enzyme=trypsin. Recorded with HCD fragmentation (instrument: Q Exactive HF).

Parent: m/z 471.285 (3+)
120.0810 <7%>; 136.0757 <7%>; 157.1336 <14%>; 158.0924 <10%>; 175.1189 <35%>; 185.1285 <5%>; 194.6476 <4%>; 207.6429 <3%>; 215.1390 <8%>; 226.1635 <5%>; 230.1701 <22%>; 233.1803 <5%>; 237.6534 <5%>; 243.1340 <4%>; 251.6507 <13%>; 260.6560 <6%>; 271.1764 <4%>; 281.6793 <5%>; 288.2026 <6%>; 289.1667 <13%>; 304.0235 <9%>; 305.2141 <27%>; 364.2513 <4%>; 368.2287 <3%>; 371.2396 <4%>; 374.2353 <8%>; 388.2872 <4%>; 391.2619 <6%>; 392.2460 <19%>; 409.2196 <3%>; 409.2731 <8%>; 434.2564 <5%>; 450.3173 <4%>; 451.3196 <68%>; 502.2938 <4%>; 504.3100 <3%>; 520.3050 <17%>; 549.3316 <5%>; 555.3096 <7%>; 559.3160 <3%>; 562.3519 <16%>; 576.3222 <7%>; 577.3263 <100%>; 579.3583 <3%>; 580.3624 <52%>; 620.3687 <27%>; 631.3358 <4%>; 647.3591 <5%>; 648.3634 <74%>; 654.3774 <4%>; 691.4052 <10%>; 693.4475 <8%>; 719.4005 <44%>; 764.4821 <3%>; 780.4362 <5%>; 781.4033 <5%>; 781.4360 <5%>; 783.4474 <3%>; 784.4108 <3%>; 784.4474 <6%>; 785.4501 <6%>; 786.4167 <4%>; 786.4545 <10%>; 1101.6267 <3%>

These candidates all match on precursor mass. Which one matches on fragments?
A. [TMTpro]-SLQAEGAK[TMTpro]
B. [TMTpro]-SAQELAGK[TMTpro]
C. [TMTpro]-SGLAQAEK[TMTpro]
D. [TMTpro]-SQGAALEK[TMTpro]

Choose D, [TMTpro]-SQGAALEK[TMTpro].

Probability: 99%
Explained peaks: 157.1336 -> internal AL-CO, 185.1285 -> internal AL, 215.1390 -> internal LE-CO, 226.1635 -> y1++, 243.1340 -> internal LE, 281.6793 -> y2-H2O++, 305.2141 -> tag ion, 364.2513 -> a1+, 374.2353 -> y4-NH3++, 392.2460 -> b1+, 451.3196 -> y1+, 502.2938 -> b2-H2O+, 520.3050 -> b2+, 549.3316 -> a3+, 559.3160 -> b3-H2O+, 562.3519 -> y2-H2O+, 577.3263 -> b3+, 580.3624 -> y2+, 620.3687 -> a4+, 631.3358 -> b4-NH3+, 648.3634 -> b4+, 691.4052 -> a5+, 693.4475 -> y3+, 719.4005 -> b5+, 764.4821 -> y4+